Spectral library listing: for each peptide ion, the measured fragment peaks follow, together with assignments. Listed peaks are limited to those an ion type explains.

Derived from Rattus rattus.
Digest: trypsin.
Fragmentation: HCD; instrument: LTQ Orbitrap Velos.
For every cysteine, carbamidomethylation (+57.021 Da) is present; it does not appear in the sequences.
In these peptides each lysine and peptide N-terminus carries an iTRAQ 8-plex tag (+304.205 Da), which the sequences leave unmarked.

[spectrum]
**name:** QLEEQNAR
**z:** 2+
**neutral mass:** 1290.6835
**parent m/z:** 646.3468
peak_mz;intensity;ion
101.071;24.6;imm(Q)
102.055;37.5;imm(E)
112.087;21.5;imm(R-NH3)
158.093;62.5;y_1-NH3
175.119;100.0;y_1
229.130;16.6;y_2-NH3
246.157;20.5;y_2
343.173;23.0;y_3-NH3
360.200;12.4;y_3
405.275;12.6;a_1
433.269;72.0;b_1
488.259;24.2;y_4
546.355;11.5;b_2
617.302;17.5;y_5
Certainty: firm

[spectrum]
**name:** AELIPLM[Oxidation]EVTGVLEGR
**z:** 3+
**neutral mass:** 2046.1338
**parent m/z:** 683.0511
peak_mz;intensity;ion
175.119;6.8;y_1
183.149;21.2;int(IP-CO)
201.124;4.4;int(VT)
211.144;16.0;int(IP)
232.141;21.3;y_2
243.134;3.0;int(EL)
249.090;3.0;int(M[Oxidation]E-CO)
258.145;3.7;int(VTG)
259.074;3.9;int(M[Oxidation]E-H2O)
261.128;2.5;int(LM[Oxidation])
277.085;12.5;int(M[Oxidation]E)
305.209;4.2;intact tag
358.180;26.9;int(PLM[Oxidation])
361.183;6.6;y_3
376.154;3.9;int(M[Oxidation]EV)
376.246;18.0;b_1
390.170;2.8;int(LM[Oxidation]E)
474.267;12.5;y_4
477.294;5.2;a_2
487.222;19.5;int(PLM[Oxidation]E)
505.289;63.0;b_2
573.334;4.7;y_5
590.378;14.0;a_3
618.374;100.0;b_3
630.357;30.4;y_6
658.852;2.6;y_12++
830.474;18.6;y_8
959.515;19.6;y_9
1042.552;16.8;y_10-CH4SO
1106.553;4.5;y_10
1155.634;3.2;y_11-CH4SO
1252.688;4.7;y_12-CH4SO
Certainty: firm

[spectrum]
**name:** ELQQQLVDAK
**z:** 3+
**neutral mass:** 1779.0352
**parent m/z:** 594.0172
peak_mz;intensity;ion
101.071;24.6;imm(Q)
214.155;2.8;int(LQ-CO)
242.150;10.1;int(LQ)
257.124;12.5;int(QQ)
305.209;7.9;intact tag
406.257;5.2;a_1
434.252;100.0;b_1
451.315;32.7;y_1
519.341;10.8;a_2
522.353;24.4;y_2
529.326;4.3;b_2-H2O
547.336;50.6;b_2
637.378;21.0;y_3
647.403;6.0;a_3
675.395;46.6;b_3
736.447;9.3;y_4
775.460;3.0;a_4
803.452;20.4;b_4
914.482;2.9;b_5-NH3
931.511;15.8;b_5
Certainty: firm

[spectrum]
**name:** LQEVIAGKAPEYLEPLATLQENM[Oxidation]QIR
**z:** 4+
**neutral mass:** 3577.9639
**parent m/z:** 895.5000
peak_mz;intensity;ion
101.071;8.9;imm(Q)
136.075;19.2;imm(Y)
175.119;54.2;y_1
183.149;77.2;int(PL-CO)
211.144;51.4;int(PL)
227.102;27.5;int(PE)
242.149;9.2;int(LQ)
282.181;26.0;int(PLA)
288.204;14.0;y_2
305.210;13.6;intact tag
383.228;11.8;int(PLAT)
390.167;33.8;int(PEY)
416.262;15.3;y_3
418.294;47.9;b_1
503.252;9.8;int(PEYL)
546.353;26.0;b_2
561.365;13.2;int(AGK)
613.342;31.8;y_5-CH4SO
632.295;13.1;int(PEYLE)
675.395;74.2;b_3
677.340;23.0;y_5
724.454;55.8;b_8++
742.385;43.3;y_6-CH4SO
746.480;17.1;a_4
759.973;100.0;b_9++
774.462;56.1;b_4
806.385;38.3;y_6
870.443;66.8;y_7-CH4SO
873.022;51.5;b_11++
887.549;35.7;b_5
917.410;10.1;y_7-NH3
934.442;51.2;y_7
954.552;40.4;b_12++
955.055;59.2;b_12++ isotope
958.589;18.4;b_6
983.524;21.4;y_8-CH4SO
1011.098;29.3;b_13++
1047.526;13.0;y_8
1075.619;67.3;b_14++
1084.579;24.8;y_9-CH4SO
1148.575;10.9;y_9
1155.607;16.1;y_10-CH4SO
1156.630;8.8;y_10-CH4SO isotope
Certainty: firm